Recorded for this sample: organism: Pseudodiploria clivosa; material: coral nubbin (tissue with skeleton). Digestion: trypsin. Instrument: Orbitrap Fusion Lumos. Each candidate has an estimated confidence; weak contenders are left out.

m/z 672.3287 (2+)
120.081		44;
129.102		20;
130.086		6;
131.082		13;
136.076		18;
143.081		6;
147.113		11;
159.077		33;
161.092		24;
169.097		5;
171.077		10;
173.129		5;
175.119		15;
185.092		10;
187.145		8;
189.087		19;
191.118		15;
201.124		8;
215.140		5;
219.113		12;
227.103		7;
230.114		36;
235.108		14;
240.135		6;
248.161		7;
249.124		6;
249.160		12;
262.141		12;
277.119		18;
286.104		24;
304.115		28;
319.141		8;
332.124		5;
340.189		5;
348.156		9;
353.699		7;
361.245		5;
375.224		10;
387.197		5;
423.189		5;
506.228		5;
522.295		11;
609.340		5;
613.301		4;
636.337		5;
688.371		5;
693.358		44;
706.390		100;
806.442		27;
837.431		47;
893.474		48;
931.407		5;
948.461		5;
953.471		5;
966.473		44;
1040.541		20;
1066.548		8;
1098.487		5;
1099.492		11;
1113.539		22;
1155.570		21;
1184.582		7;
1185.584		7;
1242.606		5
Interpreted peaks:
120.081 imm(F)
129.102 y1-H2O
130.086 y1-NH3
147.113 y1
161.092 a2
171.077 b2-H2O
189.087 b2
262.141 y2
286.104 b3-H2O
304.115 b3
319.141 int. GNF
375.224 y3
522.295 y4
636.337 y5
693.358 y6
806.442 y7
893.474 y8
1040.541 y9
1155.570 y10
1242.606 y11
Candidate: TSN[+0.9840]FSLGNFLDK
How sure: high, 99%
Competing matches: n/a
PTMs: deamidation on N3; Chemical formula: C60H90N14O21; Bond coverage: 11 of 11; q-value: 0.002; Precursor neutral mass: 1342.643 Da